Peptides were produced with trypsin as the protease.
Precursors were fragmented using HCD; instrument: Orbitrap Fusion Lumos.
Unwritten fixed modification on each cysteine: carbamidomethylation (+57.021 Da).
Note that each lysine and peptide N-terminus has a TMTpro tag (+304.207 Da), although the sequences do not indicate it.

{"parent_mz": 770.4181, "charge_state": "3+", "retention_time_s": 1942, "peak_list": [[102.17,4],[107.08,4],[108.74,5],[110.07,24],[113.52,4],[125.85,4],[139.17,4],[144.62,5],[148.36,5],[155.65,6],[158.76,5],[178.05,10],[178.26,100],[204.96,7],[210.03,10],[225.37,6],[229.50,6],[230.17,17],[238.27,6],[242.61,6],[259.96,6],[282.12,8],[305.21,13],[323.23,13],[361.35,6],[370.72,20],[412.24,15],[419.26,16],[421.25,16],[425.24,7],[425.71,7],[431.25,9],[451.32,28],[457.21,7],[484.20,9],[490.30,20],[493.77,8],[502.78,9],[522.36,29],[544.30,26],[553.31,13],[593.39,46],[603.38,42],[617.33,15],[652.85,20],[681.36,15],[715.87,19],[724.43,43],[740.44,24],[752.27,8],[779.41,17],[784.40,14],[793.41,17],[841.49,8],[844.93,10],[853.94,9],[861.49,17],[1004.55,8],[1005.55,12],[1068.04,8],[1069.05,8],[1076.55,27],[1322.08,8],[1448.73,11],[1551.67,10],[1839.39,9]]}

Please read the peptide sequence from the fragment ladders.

Neutral mass 2308.232 Da (precursor m/z 770.4181, 3+).

We read the y series from the C-terminus, starting from water plus a proton (19.018):
y1 451.32: +432.30 = K(+304.21)
y2 522.36: +71.04 = A
y3 593.39: +71.03 = A
y4 724.43: +131.04 = M
y5 861.49: +137.06 = H
y7 1005.55: +144.06 = a gap consistent with G + S
Difference between MH+ and the last y ion: 1303.69 = residues not identified by this step

b series from the N-terminal end, starting value H+ (1.007):
b1 419.26: +418.25 = N with the terminal +304.21
b2 490.30: +71.04 = A
b3 603.38: +113.08 = L/I
b4 740.44: +137.06 = H
b5 841.49: +101.05 = T
b6 1004.55: +163.06 = Y

The complement of y 1005.55 lies 300.15 from b 1004.55: residues not identified by this step

Putting the steps together: NALHTY[300.15][144.06]HMAAK. This is not a full sequence. L is written for L/I.

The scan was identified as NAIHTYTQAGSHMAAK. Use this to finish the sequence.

TQA weighs 300.143, for the gap of 300.15.
GS weighs 144.053, for the gap of 144.06.
Peptide mass: 2308.224 Da (calculated).

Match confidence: 0.99
What each peak is:
y3: 593.39
y4: 724.43
b3: 603.38
y2: 522.36
y1: 451.32
b7-H2O^2: 544.30
b4: 740.44
imm H: 110.07
b2: 490.30
b4^2: 370.72
b9^2: 652.85
b11-H2O^2: 715.87
b12^2: 793.41
y5: 861.49
b5^2: 421.25
b1: 419.26
b5-H2O^2: 412.24
b8^2: 617.33
b10^2: 681.36
b12-H2O^2: 784.40
cleaved tag: 305.21
b7^2: 553.31
y7: 1005.55
y13-H2O^2: 844.93
y5^2: 431.25
b6^2: 502.78
y13^2: 853.94
b6-H2O^2: 493.77
b5: 841.49
int. GSH: 282.12
b6: 1004.55